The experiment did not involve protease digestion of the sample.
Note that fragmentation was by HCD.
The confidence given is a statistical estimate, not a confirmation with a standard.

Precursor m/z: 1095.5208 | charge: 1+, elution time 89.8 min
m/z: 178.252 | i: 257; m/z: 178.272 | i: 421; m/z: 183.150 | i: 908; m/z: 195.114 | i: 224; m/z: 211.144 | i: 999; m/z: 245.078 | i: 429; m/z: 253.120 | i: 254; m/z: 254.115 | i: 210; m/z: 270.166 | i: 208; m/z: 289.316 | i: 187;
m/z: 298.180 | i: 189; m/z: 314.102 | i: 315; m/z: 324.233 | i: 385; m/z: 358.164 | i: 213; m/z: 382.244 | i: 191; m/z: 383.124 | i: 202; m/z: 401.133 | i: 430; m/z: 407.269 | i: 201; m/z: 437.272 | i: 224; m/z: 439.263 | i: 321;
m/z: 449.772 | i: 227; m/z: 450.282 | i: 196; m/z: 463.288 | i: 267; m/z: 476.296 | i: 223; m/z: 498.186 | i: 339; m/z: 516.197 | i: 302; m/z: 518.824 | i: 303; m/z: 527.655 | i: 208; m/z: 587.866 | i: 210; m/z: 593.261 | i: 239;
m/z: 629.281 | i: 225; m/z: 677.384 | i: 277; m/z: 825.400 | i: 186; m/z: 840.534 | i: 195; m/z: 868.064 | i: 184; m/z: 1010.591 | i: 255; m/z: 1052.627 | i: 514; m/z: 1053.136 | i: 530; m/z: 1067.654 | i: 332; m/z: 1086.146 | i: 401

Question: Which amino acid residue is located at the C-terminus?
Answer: Phenylalanine (F).

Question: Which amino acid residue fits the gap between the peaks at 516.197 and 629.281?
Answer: The two peaks differ by 113.084; this matches leucine or isoleucine (L/I), residue mass 113.084.

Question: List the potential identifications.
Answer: DESSPILTSF (confidence 99%)

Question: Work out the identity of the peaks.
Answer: b2 at 245.078, y2 at 253.120, b5-H2O at 498.186, b5 at 516.197, b6 at 629.281, y6 at 677.384, b8-H2O at 825.400

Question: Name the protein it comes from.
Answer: Phosphatidylinositol 3-kinase catalytic subunit type 3 (PIK3C3, Q8NEB9), residues 241 to 250.

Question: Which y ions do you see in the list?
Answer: y2 and y6.